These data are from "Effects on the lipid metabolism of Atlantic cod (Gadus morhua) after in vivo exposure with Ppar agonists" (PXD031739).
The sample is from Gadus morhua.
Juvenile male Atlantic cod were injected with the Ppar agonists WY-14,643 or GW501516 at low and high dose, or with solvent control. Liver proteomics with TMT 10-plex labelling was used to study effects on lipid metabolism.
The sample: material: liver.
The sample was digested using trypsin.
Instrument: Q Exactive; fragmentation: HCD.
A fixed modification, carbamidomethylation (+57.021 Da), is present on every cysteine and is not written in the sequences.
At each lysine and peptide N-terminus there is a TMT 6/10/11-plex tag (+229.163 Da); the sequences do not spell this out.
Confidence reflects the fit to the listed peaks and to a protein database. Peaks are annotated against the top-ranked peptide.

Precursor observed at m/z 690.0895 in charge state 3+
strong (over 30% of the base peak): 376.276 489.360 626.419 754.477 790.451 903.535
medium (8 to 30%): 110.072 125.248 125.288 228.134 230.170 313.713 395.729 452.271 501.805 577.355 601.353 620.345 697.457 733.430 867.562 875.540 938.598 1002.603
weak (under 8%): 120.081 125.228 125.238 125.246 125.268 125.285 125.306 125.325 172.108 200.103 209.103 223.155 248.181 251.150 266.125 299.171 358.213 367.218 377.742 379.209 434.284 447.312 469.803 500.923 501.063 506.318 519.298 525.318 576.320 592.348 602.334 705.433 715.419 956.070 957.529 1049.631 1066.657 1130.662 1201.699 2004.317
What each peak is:
m/z 110.072: imm. H
m/z 172.108: internal-QA-CO
m/z 200.103: internal-QA
m/z 209.103: internal-AH
m/z 223.155: internal-HL-CO
m/z 228.134: internal-VQ
m/z 230.170: whole tag
m/z 251.150: internal-HL
m/z 266.125: internal-GAH
m/z 299.171: internal-VQA
m/z 313.713: y3++
m/z 376.276: y1
m/z 377.742: y5++
m/z 379.209: internal-LGAH
m/z 434.284: y6++
m/z 469.803: y7++
m/z 489.360: y2
m/z 519.298: b3
m/z 525.318: y8-NH3++
m/z 592.348: a4
m/z 602.334: b4-H2O
m/z 620.345: b4
m/z 626.419: y3
m/z 697.457: y4
m/z 705.433: a5
m/z 715.419: b5-H2O
m/z 733.430: b5
m/z 754.477: y5
m/z 790.451: b6
m/z 867.562: y6
m/z 875.540: a7
m/z 903.535: b7
m/z 938.598: y7
m/z 1002.603: b8
m/z 1049.631: y8-NH3
m/z 1066.657: y8
m/z 1130.662: b9
m/z 1201.699: b10
Sequence: STTTIGLVQALGAHLK [near certain, 99%]
PTMs: only the fixed ones; Calculated mass: 2067.2458 Da; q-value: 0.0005; Protein's organism: Gadus morhua; Stretches of unproven order: S1-T3